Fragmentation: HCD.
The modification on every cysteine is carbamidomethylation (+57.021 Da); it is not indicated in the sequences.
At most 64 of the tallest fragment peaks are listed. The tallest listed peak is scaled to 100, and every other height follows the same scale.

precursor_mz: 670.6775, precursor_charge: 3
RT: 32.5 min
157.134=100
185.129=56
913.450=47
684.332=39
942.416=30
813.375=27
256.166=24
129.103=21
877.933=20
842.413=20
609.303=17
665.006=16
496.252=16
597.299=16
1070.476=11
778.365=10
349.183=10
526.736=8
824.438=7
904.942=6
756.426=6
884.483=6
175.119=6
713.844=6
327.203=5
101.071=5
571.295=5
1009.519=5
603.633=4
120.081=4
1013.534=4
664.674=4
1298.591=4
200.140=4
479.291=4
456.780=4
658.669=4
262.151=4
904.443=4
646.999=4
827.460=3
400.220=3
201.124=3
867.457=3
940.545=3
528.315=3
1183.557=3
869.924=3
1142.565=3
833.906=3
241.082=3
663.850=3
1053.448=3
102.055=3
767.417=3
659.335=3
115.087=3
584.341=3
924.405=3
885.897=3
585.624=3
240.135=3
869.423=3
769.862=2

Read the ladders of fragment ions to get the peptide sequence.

A precursor at m/z 670.6775 with charge 3+ means a neutral mass of 2009.011 Da.

y ions read from the C-terminal end; the starting point is water plus a proton (19.018):
y1 175.119: +156.101 = R
y2 262.151: +87.032 = S
y3 349.183: +87.032 = S
y4 496.252: +147.069 = F
y5 597.299: +101.047 = T
y6 684.332: +87.033 = S
y7 813.375: +129.043 = E
y8 942.416: +129.041 = E
y9 1070.476: +128.060 = Q
y10 1183.557: +113.081 = L/I
y11 1298.591: +115.034 = D
Last y ion to whole peptide (MH+): 711.43 = a gap of unknown composition

Take a proton (1.007) as the start and read the b series from the N-terminus:
b2 185.129: +184.122 = a gap that could be A + L/I
b3 256.166: +71.037 = A
b4 327.203: +71.037 = A
b6 584.341: +257.138 = a gap that could be E + K, or R + T
b8 827.460: +243.119 = a gap that could be D + K, or G + W, or R + S
b9 940.545: +113.085 = L/I

The complement of y 1298.591 lies 128.09 from b 584.341: K

Together the steps give (184.122 Da)AA(257.138 Da)KDLQEESTFSSR, with each open stretch written as its mass. Leu and Ile weigh the same, so both are written L.

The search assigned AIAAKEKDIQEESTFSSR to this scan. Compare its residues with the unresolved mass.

184.122 = AI (calculated 184.121)
257.138 = KE (calculated 257.138)
The whole peptide comes to 2009.007 Da, against 2009.011 measured.

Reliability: confident
Peak assignments: y(1) at 175.119, y(2) at 262.151, y(3) at 349.183, y(4) at 496.252, y(5) at 597.299, y(6) at 684.332, y(7) at 813.375, y(8) at 942.416, y(9) at 1070.476, y(10) at 1183.557, y(11) at 1298.591, y(12) 2+ at 713.844, y(13) 2+ at 778.365, y(14) 2+ at 842.413, y(15) 2+ at 877.933, y(15) 3+ at 585.624, y(16) 2+ at 913.450, y(16) 3+ at 609.303, y(17) 3+ at 646.999, b(2) at 185.129, b(3) at 256.166, b(4) at 327.203, b(6) at 584.341, b(8) at 827.460, b(9) at 940.545, b(12) 2+ at 663.850, y(8)-H2O at 924.405, y(9)-NH3 at 1053.448, y(9)-H2O 2+ at 526.736, y(14)-NH3 2+ at 833.906, y(15)-NH3 2+ at 869.423, y(16)-H2O 2+ at 904.443, y(16)-NH3 2+ at 904.942, a(2) at 157.134, prec-H2O 3+ at 664.674, prec-NH3 3+ at 665.006, int AK at 200.140, int AAKE at 400.220, Q immonium at 101.071, E immonium at 102.055, F immonium at 120.081, y(15)-NH3 2+ isotope at 869.924